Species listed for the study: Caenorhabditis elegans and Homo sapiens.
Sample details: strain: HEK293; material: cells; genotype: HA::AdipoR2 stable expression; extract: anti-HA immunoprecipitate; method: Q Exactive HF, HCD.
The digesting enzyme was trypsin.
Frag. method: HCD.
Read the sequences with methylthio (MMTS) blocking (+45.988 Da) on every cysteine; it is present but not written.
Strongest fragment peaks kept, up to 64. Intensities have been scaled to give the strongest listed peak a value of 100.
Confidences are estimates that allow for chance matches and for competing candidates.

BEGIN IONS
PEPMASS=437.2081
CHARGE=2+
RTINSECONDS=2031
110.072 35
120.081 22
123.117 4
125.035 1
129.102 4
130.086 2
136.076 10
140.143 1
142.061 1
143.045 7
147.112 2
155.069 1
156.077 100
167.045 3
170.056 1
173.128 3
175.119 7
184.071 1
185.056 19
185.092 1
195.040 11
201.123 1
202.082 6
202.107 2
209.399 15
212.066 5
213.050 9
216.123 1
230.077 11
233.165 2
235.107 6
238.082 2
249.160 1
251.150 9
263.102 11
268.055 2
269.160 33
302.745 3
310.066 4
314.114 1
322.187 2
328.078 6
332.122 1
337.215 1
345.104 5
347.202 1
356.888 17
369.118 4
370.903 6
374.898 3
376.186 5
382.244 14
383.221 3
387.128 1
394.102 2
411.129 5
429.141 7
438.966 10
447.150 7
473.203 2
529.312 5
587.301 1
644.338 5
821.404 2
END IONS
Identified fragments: y1+ +H = 156.077, y2+ +L = 269.160, y3+ +L = 382.244, y4+ +F = 529.312, y5+ +D = 644.338, b2+ +DN = 230.077, b3+ +D = 345.104, y2-H2O+ = 251.150, b2-H2O+ = 212.066, b2-NH3+ = 213.050, b3-NH3+ = 328.078, a2+ = 202.082, internal DF-CO = 235.107, internal DF = 263.102, internal DFL = 376.186, imm(H) = 110.072, imm(F) = 120.081
Sequence: DNDFLLH
Match confidence: very high
Mods: none; Elemental formula: C39H56N10O13; Calculated monoisotopic mass: 872.4028 Da; Error: -1.4 ppm; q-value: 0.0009; Protein: Adiponectin receptor protein 2 (ADIPOR2, Q86V24); Position in protein: 117-123; Organism: Homo sapiens; Precursor neutral mass: 872.402 Da; Stretches of unproven order: D1-N2